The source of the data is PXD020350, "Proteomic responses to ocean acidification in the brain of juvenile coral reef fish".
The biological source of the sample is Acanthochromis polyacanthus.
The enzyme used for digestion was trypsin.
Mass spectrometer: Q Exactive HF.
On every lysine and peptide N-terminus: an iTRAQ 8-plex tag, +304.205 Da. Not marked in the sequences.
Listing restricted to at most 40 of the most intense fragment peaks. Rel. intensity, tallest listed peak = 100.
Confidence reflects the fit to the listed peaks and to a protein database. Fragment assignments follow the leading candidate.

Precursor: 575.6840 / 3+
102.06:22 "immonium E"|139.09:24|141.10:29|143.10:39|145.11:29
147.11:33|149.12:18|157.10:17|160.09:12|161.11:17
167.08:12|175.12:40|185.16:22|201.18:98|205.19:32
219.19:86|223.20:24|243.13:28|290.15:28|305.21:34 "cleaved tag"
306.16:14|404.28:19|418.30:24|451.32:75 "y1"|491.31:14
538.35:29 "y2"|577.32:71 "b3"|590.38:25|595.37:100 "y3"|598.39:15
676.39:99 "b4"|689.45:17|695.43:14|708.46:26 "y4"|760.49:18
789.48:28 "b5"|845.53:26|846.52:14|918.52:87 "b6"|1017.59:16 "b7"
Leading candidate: SGQVLEVIGSK
Confidence: 99%
Modifications: only the fixed ones
Monoisotopic mass: 1724.0294 Da
Mass error: +0.5 ppm
Backbone bonds with an ion: 8 of 10
Neutral mass: 1724.030 Da